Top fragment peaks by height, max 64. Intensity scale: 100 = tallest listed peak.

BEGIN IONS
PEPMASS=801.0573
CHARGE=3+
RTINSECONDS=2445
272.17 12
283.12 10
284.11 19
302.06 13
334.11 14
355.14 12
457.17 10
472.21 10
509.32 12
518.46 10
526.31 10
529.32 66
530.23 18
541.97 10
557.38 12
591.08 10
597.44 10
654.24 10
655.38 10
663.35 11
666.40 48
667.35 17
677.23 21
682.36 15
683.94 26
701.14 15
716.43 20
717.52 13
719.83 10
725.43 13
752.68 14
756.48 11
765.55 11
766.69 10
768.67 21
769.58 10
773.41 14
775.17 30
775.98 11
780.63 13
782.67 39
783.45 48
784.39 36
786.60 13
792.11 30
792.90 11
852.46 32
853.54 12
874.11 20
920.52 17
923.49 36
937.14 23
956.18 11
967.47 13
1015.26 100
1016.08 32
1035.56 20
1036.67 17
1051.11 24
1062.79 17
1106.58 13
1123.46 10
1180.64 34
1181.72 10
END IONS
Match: ATEAPGKGWHWGAEAWHGSLPR
P(correct): 0.99
Mods: none
Formula: C110H153N33O29
Monoisotopic mass: 2400.1512 Da
Intensity explained: 46%
Cleavages seen: 13 of 21
Precursor neutral mass: 2400.150 Da
Peaks accounted for: 1015.26 y18^2; 529.32 y5; 666.40 y6; 923.49 y8; 1180.64 y11; 852.46 y7; 683.94 y12^2; 937.14 b17^2; 874.11 y15^2; 1035.56 b10; 284.11 b3-H2O; 530.23 y5 isotope; 667.35 y6 isotope; 752.68 y13^2; 302.06 b3; 272.17 y2; 355.14 b4-H2O; 853.54 y7 isotope; 1181.72 y11 isotope; 518.46 b10^2; 1123.46 y10; 472.21 y4; 591.08 y11^2

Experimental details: The biological source of the sample is Cutibacterium granulosum DSM 20700. For digestion, trypsin was used. Peptides were fragmented with CID and the spectra were recorded on Orbitrap Fusion Lumos. MS2 resolution: low (0.5 m/z tolerance).